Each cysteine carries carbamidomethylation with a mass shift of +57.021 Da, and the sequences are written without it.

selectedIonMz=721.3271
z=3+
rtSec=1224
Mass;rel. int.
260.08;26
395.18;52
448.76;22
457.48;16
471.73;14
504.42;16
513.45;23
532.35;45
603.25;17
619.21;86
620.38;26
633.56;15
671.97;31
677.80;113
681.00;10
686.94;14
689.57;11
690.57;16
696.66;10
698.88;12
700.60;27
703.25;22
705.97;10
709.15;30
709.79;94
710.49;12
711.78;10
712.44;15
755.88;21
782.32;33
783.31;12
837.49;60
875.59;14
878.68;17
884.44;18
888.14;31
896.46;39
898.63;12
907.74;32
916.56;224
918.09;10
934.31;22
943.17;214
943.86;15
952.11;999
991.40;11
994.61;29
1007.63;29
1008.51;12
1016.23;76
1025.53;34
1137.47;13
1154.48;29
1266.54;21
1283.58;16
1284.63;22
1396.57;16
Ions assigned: {"952.11": "y16++", "916.56": "y15++", "943.17": "y16-H2O++", "677.80": "y17+++", "619.21": "y5", "1016.23": "y17++", "837.49": "y13++", "395.18": "y3", "532.35": "y4", "896.46": "y7", "1025.53": "y8", "782.32": "y6", "888.14": "y14++", "1154.48": "y9", "994.61": "b17++", "260.08": "b2", "620.38": "y5 isotope", "513.45": "y8++", "448.76": "y7++", "1266.54": "b11", "755.88": "y12++", "783.31": "y6 isotope"}
Possible sequences:
1) MKAGTYNLEEENYSHGYR 99%
Formula: C93H136N26O32S
Error: +2.8 ppm
Intensity explained: 77%
Cleavages seen: 14 of 17
Protein match: Lipoprotein, FMN-binding protein (lp_1070, F9UMN8)
Residues: 59-76

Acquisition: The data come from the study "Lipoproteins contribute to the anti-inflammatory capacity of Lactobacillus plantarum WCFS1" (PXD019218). The specimen is from Lactiplantibacillus plantarum WCFS1. Conditions of this sample: strain: WCFS1; material: culture supernatant proteins; medium: chemically defined medium; extract: TCA precipitation, SDS-PAGE gel slices; genotype: lgt deletion mutant; fraction: gel slice 5. The digestion used trypsin. Note that the data were acquired on LTQ Orbitrap with CID fragmentation. Low-resolution MS/MS; allow 0.5 m/z on fragment masses.